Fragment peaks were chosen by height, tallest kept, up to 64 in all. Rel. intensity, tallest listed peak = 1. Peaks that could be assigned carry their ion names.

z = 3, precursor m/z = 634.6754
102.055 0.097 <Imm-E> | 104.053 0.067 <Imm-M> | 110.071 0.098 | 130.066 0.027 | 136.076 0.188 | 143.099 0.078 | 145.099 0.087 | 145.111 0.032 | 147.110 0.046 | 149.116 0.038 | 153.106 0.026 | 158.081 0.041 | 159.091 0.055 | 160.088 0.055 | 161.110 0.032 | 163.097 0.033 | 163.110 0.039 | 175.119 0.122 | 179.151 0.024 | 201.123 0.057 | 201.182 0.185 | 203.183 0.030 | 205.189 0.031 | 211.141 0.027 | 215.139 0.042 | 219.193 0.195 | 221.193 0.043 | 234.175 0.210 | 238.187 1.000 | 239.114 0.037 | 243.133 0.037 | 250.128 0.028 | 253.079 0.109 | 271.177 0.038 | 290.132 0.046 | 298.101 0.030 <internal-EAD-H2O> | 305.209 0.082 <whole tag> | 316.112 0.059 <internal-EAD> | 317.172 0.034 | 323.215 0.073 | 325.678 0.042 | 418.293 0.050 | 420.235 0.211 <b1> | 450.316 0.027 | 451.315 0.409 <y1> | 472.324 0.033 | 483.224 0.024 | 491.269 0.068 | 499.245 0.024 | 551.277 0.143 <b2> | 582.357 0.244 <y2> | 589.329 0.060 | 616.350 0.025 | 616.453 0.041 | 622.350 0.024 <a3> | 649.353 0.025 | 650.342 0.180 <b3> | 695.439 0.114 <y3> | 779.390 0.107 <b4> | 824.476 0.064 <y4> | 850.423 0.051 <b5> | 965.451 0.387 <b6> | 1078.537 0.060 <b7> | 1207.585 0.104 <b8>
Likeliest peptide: [iTRAQ8plex]-DMVEADIELMK[iTRAQ8plex]
Certainty: 99%
Mods: an iTRAQ 8-plex tag on the N-terminus and an iTRAQ 8-plex tag on K11 | Calculated mass: 1901.0099 Da | Bonds covered: 10 of 10 | Measured neutral mass: 1901.004 Da | Order not shown by the fragments: none

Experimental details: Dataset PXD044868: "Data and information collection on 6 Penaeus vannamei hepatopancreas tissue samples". Biological source: Penaeus vannamei. Enzyme: trypsin. The instrument used was Q Exactive HF.